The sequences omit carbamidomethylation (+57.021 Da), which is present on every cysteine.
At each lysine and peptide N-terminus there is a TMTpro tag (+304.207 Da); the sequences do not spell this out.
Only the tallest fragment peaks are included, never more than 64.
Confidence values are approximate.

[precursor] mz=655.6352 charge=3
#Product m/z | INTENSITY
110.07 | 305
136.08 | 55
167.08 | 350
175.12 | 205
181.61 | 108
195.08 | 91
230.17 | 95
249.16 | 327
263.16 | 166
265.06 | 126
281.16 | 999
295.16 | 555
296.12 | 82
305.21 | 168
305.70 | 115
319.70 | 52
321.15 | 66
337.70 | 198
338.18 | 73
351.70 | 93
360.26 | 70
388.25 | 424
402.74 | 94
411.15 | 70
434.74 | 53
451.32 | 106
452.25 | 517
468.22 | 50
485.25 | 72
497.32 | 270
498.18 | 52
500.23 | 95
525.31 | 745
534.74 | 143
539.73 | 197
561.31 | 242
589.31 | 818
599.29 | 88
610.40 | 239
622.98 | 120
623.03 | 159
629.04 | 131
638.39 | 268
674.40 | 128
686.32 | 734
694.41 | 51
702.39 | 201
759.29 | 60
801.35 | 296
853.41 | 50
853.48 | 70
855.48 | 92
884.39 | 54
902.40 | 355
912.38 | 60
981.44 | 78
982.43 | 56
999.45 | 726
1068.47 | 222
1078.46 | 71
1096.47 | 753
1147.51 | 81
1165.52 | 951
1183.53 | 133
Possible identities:
1) M[Oxidation]HLPS[Phospho]PTDSNFYR, 99%
Mods: oxidation on M1 and phosphorylation on S5
Monoisotopic mass: 1963.8824 Da
Mass error: +0.7 ppm
Matched intensity: 59%
Bond coverage: 11 of 12
Source protein: Epidermal growth factor receptor (EGFR, P00533)
Protein's organism: Homo sapiens
Precursor neutral mass: 1963.884 Da
Assignments:
1165.52 → y10-H3PO4
589.31 → b2
525.31 → b2-CH4SO
686.32 → y5
999.45 → y8
295.16 → b2++
452.25 → b1
902.40 → y7
110.07 → immonium H
801.35 → y6
638.39 → b3-CH4SO
561.31 → a2
1068.47 → y9-H3PO4
175.12 → y1
702.39 → b3
305.21 → whole tag
534.74 → y9-H3PO4++
674.40 → a3
265.06 → internal PS[Phospho]
500.23 → y8++
351.70 → b3++
599.29 → y4
981.44 → y8-H2O
338.18 → y2
485.25 → y3
321.15 → y2-NH3
982.43 → y8-NH3
136.08 → immonium Y
884.39 → y7-H2O
434.74 → b5-H3PO4++
468.22 → y3-NH3

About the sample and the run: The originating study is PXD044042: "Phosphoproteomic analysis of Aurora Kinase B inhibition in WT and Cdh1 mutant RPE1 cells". Taxon: Homo sapiens. Sample details: strain: RPE1; material: cells; tmt mix: wild type and Cdh1 mutant, barasertib and untreated. Cleavage enzyme: trypsin. Measured on Orbitrap Eclipse (HCD).